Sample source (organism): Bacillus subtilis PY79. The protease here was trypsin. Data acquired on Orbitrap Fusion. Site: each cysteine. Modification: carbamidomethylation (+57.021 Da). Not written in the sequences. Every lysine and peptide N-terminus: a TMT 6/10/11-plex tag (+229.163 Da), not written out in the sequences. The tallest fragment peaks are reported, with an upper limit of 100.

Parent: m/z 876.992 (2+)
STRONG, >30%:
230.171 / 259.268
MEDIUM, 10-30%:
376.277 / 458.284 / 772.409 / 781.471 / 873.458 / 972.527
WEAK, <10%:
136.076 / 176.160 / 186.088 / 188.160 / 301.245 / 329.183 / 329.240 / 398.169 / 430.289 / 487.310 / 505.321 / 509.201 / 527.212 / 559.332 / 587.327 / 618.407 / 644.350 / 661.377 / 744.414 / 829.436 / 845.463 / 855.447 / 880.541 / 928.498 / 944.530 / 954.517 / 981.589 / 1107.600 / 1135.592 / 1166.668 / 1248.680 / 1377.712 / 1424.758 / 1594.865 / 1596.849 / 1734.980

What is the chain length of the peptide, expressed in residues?
It contains 11 residues.

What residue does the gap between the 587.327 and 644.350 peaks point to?
Observed difference: 57.023. Matching residue: glycine (G). Residue mass: 57.021.

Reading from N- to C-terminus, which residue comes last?
Lysine (K).

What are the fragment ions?
376.277 [y1 +K]; 505.321 [y2 +E]; 618.407 [y3 +I]; 781.471 [y4 +Y]; 880.541 [y5 +V]; 981.589 [y6 +T]; 1166.668 [y8 +GQ]; 1424.758 [y10 +EE]; 329.240 [b1 +V]; 458.284 [b2 +E]; 587.327 [b3 +E]; 644.350 [b4 +G]; 772.409 [b5 +Q]; 873.458 [b6 +T]; 972.527 [b7 +V]; 1135.592 [b8 +Y]; 1248.680 [b9 +I]; 1377.712 [b10 +E]; 487.310 [y2-18]; 855.447 [b6-18]; 954.517 [b7-18]; 301.245 [a1]; 430.289 [a2]; 559.332 [a3]; 744.414 [a5]; 845.463 [a6]; 944.530 [a7]; 1107.600 [a8]; 186.088 [internal-GQ]; 329.183 [internal-QTV]; 136.076 [immonium Y]; 230.171 [whole tag]

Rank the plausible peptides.
VEEGQTVYIEK (99%)

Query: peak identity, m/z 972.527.
The peak at m/z 972.527 is b7: the first 7 residues (VEEGQTV), charge 1+.